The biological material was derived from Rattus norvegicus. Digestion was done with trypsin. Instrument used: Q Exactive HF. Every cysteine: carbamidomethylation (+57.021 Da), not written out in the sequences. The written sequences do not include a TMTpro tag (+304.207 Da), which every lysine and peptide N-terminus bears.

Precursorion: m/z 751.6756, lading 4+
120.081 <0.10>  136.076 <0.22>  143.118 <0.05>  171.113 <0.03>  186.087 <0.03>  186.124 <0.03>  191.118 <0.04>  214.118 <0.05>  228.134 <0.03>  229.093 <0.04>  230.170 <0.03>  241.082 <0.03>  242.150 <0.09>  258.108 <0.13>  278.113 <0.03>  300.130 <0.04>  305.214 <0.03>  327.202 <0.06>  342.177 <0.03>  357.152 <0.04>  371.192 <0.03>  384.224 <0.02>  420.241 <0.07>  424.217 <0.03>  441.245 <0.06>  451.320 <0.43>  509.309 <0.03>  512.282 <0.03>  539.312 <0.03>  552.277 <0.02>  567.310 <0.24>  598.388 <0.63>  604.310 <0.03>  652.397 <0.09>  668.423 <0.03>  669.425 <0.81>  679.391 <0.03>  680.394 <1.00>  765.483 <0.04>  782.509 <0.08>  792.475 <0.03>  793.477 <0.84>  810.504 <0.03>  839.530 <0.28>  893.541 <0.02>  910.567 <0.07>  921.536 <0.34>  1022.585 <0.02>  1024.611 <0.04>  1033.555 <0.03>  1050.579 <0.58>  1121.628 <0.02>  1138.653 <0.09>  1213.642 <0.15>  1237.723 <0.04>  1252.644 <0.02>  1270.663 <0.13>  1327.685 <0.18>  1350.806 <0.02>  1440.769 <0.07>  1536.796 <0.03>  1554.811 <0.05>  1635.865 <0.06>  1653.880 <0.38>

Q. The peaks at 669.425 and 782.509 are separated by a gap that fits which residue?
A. The gap is 113.084, which matches leucine or isoleucine (L/I), residue mass 113.084.

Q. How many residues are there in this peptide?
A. It has 22 residues.

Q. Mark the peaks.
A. 680.394 = b3 | 793.477 = b4 | 669.425 = y3 | 598.388 = y2 | 1050.579 = b6 | 451.320 = y1 | 1653.880 = b12 | 921.536 = b5 | 839.530 = y5 | 567.310 = b2 | 136.076 = Y immonium | 1327.685 = b9 | 1213.642 = b7 | 258.108 = int QE | 1270.663 = b8 | 120.081 = F immonium | 242.150 = int LQ | 1138.653 = y8 | 652.397 = a3 | 782.509 = y4 | 1440.769 = b10 | 420.241 = b1 | 910.567 = y6 | 1635.865 = b12-18 | 327.202 = int LNV | 441.245 = int LVNN | 1554.811 = b11 | 214.118 = int NV | 143.118 = int GL-28 | 1237.723 = y9 | 229.093 = int NN | 300.130 = int NNA | 1024.611 = y7 | 765.483 = y4-17 | 357.152 = int NNAG | 228.134 = int LN | 1033.555 = b6-17 | 305.214 = cleaved tag | 371.192 = int LQE | 342.177 = int GGLN | 186.124 = int NV-28 | 539.312 = a2 | 1536.796 = b11-18 | 278.113 = int YGG | 186.087 = int NA | 171.113 = int GL | 893.541 = y6-17 | 1022.585 = a6 | 1121.628 = y8-17 | 1252.644 = b8-18 | 1350.806 = y10 | 384.224 = int GLNV

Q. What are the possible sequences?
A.
1. DFLLQEYGGLNVLVNNAGIAFK: very strong

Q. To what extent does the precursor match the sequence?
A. Calc. m/z 751.6754, error +0.2 ppm.

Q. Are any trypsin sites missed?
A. None.